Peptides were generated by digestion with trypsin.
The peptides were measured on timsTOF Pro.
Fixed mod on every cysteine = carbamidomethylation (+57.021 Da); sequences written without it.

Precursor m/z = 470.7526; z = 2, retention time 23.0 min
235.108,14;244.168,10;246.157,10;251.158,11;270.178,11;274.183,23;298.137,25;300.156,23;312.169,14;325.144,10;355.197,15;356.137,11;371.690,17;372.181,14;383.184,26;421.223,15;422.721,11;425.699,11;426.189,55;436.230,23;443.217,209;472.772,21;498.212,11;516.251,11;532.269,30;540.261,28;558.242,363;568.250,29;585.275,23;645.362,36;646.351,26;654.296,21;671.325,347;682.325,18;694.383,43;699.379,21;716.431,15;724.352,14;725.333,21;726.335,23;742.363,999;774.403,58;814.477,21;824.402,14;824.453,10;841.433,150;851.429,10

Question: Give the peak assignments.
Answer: 443.217 [y3]; 558.242 [y4]; 671.325 [y5]; 742.363 [y6]; 371.690 [y6²⁺]; 841.433 [y7]; 421.223 [y7²⁺]; 270.178 [b3]; 426.189 [y3-NH3]; 654.296 [y5-NH3]; 724.352 [y6-H2O]; 725.333 [y6-NH3]; 824.402 [y7-NH3]; 300.156 [ALD internal]

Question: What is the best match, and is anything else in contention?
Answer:
1. VVALDMHR (very strong)

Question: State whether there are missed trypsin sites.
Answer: No.

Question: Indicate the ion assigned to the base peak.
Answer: m/z 742.363 is due to y6, that is, the last 6 residues (ALDMHR), charge 1+.

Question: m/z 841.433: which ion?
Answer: The ion at m/z 841.433 is y7, corresponding to the last 7 residues (VALDMHR), charge 1+.

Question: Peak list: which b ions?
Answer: b3.